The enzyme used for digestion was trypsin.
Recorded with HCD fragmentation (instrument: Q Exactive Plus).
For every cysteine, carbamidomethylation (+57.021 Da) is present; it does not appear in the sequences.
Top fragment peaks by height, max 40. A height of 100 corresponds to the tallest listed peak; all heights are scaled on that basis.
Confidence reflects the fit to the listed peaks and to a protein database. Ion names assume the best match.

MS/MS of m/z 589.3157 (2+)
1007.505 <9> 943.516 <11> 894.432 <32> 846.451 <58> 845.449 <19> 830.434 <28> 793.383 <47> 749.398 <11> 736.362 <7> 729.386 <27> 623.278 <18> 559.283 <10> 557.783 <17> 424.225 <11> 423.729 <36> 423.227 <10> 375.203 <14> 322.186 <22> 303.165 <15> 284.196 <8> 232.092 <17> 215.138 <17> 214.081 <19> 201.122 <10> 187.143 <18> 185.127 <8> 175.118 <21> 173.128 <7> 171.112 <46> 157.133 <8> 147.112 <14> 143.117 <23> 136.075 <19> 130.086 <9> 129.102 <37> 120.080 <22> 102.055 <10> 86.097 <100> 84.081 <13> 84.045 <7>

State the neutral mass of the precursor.
Computed: 1176.617 Da. Method: (m/z − 1.00728) × 2.

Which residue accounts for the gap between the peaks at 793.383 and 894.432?
The interval measures 101.049 and matches threonine (T), residue mass 101.048.

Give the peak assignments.
- 175.118: y1
- 623.278: y5
- 736.362: y6
- 793.383: y7
- 894.432: y8
- 1007.505: y9
- 171.112: b2
- 284.196: b3
- 559.283: y5-64
- 729.386: y7-64
- 830.434: y8-64
- 943.516: y9-64
- 143.117: a2
- 84.045: E-18 immonium
- 86.097: L/I immonium
- 102.055: E immonium

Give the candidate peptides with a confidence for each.
- VALTGLTM(ox)AER: near certain

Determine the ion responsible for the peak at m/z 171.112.
Ion b2 is the peak at m/z 171.112: the first 2 residues (VA), charge 1+.